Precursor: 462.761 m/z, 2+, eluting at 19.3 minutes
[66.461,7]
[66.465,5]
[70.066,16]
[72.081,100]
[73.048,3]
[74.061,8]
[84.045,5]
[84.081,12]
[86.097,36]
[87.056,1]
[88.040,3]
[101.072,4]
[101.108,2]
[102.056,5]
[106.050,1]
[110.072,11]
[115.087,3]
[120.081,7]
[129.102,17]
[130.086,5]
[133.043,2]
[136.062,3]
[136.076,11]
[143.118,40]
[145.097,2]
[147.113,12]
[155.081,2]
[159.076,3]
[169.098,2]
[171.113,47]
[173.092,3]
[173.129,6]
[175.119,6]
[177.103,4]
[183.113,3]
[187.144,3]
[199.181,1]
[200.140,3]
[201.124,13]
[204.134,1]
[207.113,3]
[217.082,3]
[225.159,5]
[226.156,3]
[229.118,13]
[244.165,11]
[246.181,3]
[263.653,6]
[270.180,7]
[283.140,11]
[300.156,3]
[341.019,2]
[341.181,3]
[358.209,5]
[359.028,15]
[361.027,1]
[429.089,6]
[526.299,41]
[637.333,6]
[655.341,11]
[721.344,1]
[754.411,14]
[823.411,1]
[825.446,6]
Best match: VAVEPANPK (high)
Modified residues: none
Formula: C41H69N11O13
Calculated mass: 923.5076 Da
Bonds covered: 7 of 8
Protein: Elongation factor 2 (GL50803_0017570, A8BU59)
Species: Giardia intestinalis
Precursor neutral mass: 923.507 Da
Residues the ladder does not order: P5-A6
Fragment annotation: imm P (70.07); imm V (72.08); imm E-H2O (84.05); imm K-NH3 (84.08); imm N (87.06); imm K (101.11); imm E (102.06); y_1-H2O (129.10); y_1-NH3 (130.09); a_2 (143.12); y_1 (147.11); internal-PA (169.10); b_2 (171.11); internal-VE-CO (201.12); y_2-H2O (226.16); internal-VE (229.12); y_2 (244.17); y_5^2 (263.65); b_3 (270.18); internal-PAN (283.14); internal-AVE (300.16); y_3-NH3 (341.18); y_3 (358.21); y_5 (526.30); y_6-H2O (637.33); y_6 (655.34); y_7 (754.41); y_8 (825.45)

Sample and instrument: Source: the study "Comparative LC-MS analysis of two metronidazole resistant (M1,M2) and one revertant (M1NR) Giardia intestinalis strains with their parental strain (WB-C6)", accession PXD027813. Taxonomy: Giardia lamblia ATCC 50803. Sample conditions: material: trophozoite cells; medium: TYI-S-33; strain: WB-C6; genotype: parental, metronidazole sensitive. Proteins were proteolysed with trypsin. The spectra come from Q Exactive Plus, and fragmentation was by HCD.